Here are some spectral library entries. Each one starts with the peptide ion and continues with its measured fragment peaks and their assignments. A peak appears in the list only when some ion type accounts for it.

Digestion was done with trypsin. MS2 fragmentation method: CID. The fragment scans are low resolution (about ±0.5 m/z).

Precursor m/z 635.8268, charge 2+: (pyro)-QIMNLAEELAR
488.28 23 y4
523.82 19 y9++
583.25 100 b5
584.21 27 b5 iso1
617.20 70 y5
627.25 67 prec-H2O++
654.25 34 b6
655.32 13 b6 iso1
688.34 51 y6
689.29 17 y6 iso1
783.37 22 b7
801.54 15 y7
912.38 18 b8
1025.46 27 b9
Est. probability: 99%

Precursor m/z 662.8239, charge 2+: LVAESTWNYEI
413.19 43 b4
424.36 30 y3
538.18 32 y4
601.34 33 b6
653.57 99 prec-H2O++
724.26 28 y5
787.26 64 b7
901.39 41 b8
1064.50 60 b9
1065.47 26 b9 iso1
1193.47 100 b10
1194.51 51 b10 iso1
Est. probability: 99%

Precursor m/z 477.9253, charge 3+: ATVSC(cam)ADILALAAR
246.01 21 y2
251.17 14 y5++
317.16 47 y3
409.58 23 b8++
430.23 49 y4
431.16 13 y4 iso1
465.98 74 b9++
501.50 100 b10++ or y5
558.51 85 b11++
593.96 54 b12++
614.36 12 y6
630.46 35 y12++
818.36 25 b8
Est. probability: 99%